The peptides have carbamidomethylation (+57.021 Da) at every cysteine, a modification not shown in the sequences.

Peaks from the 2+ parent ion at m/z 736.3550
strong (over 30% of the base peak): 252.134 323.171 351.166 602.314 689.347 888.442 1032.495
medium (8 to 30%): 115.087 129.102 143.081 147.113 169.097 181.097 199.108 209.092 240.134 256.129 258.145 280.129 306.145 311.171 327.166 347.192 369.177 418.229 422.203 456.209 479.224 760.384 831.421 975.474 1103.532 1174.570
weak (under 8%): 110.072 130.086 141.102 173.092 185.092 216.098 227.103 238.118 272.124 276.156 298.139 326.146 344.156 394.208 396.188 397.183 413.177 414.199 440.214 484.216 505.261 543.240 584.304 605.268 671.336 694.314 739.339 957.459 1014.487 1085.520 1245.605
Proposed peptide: EPAAAGSGAASPSAAEK (confidence 99%)
Molecular formula: C60H98N18O25 | Theoretical neutral mass: 1470.6951 Da | Error: +0.3 ppm | Backbone bonds with an ion: 15 of 16 | From protein: Myristoylated alanine-rich C-kinase substrate (MARCKS, P29966) | Location: 71-87 | Taxon: Homo sapiens | Observed mass: 1470.695 Da
Fragment matches:
internal-AA-CO 115.09
y1-H2O+ 129.10
y1-NH3+ 130.09
internal-PA-CO 141.10
internal-AA 143.08
y1+ 147.11
internal-PA 169.10
internal-SP 185.09
a2+ 199.11
b2-H2O+ 209.09
internal-AGS 216.10
b2+ 227.10
internal-ASP-H2O 238.12
internal-PAA 240.13
internal-ASP 256.13
y2-H2O+ 258.15
internal-SPS 272.12
y2+ 276.16
b3-H2O+ 280.13
b3+ 298.14
internal-PAAA 311.17
internal-AASP 327.17
y3+ 347.19
b4-H2O+ 351.17
b4+ 369.18
y4+ 418.23
b5-H2O+ 422.20
b5+ 440.21
internal-PSAAE 456.21
b6-H2O+ 479.22
y5+ 505.26
y6-H2O+ 584.30
y6+ 602.31
y7-H2O+ 671.34
y7+ 689.35
b9-H2O+ 694.31
y8+ 760.38
y9+ 831.42
y10+ 888.44
y11-H2O+ 957.46
y11+ 975.47
y12-H2O+ 1014.49
y12+ 1032.50
y13-H2O+ 1085.52
y13+ 1103.53
y14+ 1174.57
y15+ 1245.61

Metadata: Sample from Homo sapiens. Experimental condition: strain: EBV-transformed B-lymphoblastoid cell line; material: cells; medium: RPMI with 10% fetal calf serum; extract: HLA-DQ bound peptides, anti-DQ affinity purification and acid elution; method: nano-LC C18, Q Exactive data-dependent acquisition, positive mode. Fragment ions were generated by HCD.